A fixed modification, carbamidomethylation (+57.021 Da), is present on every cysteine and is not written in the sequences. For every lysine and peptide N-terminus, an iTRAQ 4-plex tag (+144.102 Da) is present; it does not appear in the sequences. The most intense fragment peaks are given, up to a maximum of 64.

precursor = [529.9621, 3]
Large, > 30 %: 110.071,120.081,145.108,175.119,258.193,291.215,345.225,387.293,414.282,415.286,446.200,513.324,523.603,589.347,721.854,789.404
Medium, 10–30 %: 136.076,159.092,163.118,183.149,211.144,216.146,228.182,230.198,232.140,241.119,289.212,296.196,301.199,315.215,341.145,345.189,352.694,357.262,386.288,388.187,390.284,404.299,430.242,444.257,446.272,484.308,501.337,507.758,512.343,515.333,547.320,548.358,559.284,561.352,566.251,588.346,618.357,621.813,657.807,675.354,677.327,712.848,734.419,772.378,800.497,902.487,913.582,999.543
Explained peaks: y1 +R at 175.119 | y4 +QLV at 515.333 | y5 +C at 675.354 | y6 +N at 789.404 | y7 +L at 902.487 | y8 +P at 999.543 | b1 +S at 232.140 | b2 +L at 345.225 | b4 +PF at 589.347 | y6-NH3 at 772.378 | a3 at 414.282 | a4 at 561.352 | imm F at 120.081 | intact tag at 145.108
Proposed sequence: SLPFPLNCQLVR, 99%
Modifications: only the fixed ones | Calculated monoisotopic mass: 1586.8725 Da | Share of listed intensity explained: 31% | Backbone bonds with an ion: 8 of 11 | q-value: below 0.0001 | Neutral mass: 1586.864 Da

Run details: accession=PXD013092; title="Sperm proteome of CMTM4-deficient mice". The sample originates from Mus musculus. Experimental condition: material: sperm; itraq mix: Cmtm4 knockout and wild type. The peptides result from digestion with trypsin. Acquired on Q Exactive.